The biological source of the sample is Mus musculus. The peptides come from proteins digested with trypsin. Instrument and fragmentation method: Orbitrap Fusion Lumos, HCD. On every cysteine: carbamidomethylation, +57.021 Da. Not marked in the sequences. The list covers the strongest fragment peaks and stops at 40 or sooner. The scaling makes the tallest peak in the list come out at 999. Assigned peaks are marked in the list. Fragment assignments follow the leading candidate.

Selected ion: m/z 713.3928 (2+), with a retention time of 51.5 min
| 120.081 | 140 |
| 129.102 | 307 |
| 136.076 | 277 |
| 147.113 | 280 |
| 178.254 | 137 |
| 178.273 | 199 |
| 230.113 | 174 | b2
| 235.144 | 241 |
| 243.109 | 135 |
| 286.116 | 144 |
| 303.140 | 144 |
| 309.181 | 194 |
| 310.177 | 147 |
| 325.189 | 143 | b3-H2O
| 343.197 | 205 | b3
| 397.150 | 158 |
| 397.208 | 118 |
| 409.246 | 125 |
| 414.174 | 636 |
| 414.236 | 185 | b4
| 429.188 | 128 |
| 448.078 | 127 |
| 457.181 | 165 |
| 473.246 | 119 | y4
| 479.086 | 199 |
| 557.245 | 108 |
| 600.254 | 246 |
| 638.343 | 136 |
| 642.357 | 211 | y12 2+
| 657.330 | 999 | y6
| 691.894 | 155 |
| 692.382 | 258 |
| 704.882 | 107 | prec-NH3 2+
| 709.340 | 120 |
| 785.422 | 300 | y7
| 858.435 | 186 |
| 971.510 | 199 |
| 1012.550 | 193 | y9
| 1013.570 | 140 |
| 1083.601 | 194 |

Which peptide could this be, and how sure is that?
1. (carb)-VSLANLKPSPNSR	probable

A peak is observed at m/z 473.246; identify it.
The ion at m/z 473.246 is y4, corresponding to the last 4 residues (PNSR), charge 1+.

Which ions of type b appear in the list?
b2, b3 and b4.

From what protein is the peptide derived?
Large ribosomal subunit protein uL15m (Mrpl15, Q9CPR5), residues 21 to 33.

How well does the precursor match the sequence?
Theory gives m/z 713.3941; the error is then -1.8 ppm.